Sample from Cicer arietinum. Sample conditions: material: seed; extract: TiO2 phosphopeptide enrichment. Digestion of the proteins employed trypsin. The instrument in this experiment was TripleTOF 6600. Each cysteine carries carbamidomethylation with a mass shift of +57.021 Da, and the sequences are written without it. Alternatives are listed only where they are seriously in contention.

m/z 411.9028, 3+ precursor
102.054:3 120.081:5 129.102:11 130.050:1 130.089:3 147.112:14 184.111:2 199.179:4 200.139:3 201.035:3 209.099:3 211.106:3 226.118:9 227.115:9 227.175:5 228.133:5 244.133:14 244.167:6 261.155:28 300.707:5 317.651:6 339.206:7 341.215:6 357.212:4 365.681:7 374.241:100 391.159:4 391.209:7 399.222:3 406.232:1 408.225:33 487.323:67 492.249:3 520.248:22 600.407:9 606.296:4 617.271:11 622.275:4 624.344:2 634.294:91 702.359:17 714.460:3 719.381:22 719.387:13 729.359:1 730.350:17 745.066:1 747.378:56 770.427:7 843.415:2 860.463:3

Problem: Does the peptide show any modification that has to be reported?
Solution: Modifications to report: none.

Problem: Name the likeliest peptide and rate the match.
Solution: {"SRFENLILNK": 0.99}

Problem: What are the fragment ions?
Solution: {"102.054": "imm(E)", "120.081": "imm(F)", "129.102": "y1-H2O", "130.089": "y1-NH3", "147.112": "y1", "199.179": "internal LI-CO", "200.139": "internal NL-CO", "227.115": "b2-NH3", "227.175": "internal LI", "228.133": "internal NL", "244.167": "y4^2", "261.155": "y2", "300.707": "y5^2", "317.651": "b5^2", "357.212": "y3-NH3", "365.681": "b6-NH3^2", "374.241": "y3", "391.159": "internal FEN", "391.209": "b3", "406.232": "precursor-NH3^3", "487.323": "y4", "520.248": "b4", "600.407": "y5", "606.296": "a5", "617.271": "b5-NH3", "634.294": "b5", "719.381": "a6", "730.350": "b6-NH3", "747.378": "b6", "860.463": "b7"}

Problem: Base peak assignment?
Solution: That peak, m/z 374.241, is y3: the last 3 residues (LNK), charge 1+.